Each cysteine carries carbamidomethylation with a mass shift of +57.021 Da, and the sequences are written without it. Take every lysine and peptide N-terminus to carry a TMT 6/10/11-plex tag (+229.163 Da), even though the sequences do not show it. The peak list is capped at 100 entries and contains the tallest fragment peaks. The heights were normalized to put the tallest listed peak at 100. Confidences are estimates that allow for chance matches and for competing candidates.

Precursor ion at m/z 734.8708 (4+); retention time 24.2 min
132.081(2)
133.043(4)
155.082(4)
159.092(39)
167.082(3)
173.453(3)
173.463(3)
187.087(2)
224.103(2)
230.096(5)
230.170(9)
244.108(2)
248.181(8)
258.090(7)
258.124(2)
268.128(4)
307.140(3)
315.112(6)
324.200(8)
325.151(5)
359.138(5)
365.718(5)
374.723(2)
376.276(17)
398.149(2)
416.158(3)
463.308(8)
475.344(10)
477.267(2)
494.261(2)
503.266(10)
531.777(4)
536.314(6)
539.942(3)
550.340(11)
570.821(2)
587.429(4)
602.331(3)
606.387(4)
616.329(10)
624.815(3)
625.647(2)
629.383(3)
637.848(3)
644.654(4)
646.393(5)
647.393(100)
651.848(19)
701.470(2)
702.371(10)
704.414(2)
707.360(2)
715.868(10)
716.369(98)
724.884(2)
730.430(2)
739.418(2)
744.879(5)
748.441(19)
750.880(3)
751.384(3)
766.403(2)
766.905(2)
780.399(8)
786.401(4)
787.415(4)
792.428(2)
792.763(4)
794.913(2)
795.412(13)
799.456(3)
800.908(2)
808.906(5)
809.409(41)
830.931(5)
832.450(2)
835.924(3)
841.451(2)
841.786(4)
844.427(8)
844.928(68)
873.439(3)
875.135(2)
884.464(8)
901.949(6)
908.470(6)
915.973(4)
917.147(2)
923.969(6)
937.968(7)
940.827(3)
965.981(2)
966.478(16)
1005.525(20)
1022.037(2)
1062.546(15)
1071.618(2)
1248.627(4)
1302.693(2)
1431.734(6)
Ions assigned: Imm-C(cam) at 133.043, int. GP at 155.082, Imm-W at 159.092, int. PC-CO at 230.096, whole tag at 230.170, int. WG at 244.108, int. PC at 258.090, int. WA at 258.124, int. GPC at 315.112, y4 2+ at 324.200, int. PCT at 359.138, y5-H2O 2+ at 365.718, y5 2+ at 374.723, y1 at 376.276, int. GPCT at 416.158, y2 at 463.308, y7-H2O 2+ at 494.261, y7 2+ at 503.266, y8 2+ at 531.777, b7 2+ at 536.314, y3 at 550.340, b1 at 587.429, b8 2+ at 616.329, y9 2+ at 624.815, y4-H2O at 629.383, y4 at 647.393, b9 2+ at 651.848, b3 at 701.470, b10-H2O 2+ at 707.360, b10 2+ at 716.369, y5-H2O at 730.430, y5 at 748.441, b11 2+ at 809.409, b12-H2O 2+ at 835.924, b12 2+ at 844.928, y6 at 908.470, b13 2+ at 937.968, b14 2+ at 966.478, y7 at 1005.525, y8 at 1062.546, b7 at 1071.618, y9 at 1248.627, b9 at 1302.693, b10 at 1431.734
Match: KGGPGSECAEWAWGPCTPSSK (almost certain)
PTMs: only the fixed ones
Chemical formula: C120[13C]12H201N30[15N]3O38S2
Precursor mass error: -0.8 ppm
Share of listed intensity explained: 73%
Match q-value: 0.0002
Protein's organism: Homo sapiens
Precursor neutral mass: 2935.454 Da

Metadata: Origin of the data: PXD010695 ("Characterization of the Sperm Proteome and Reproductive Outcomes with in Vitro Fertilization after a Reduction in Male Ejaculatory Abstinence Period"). Sampled organism(s): Homo sapiens. Protein cleavage by trypsin. Instrument used: Orbitrap Fusion. Fragmentation used: HCD.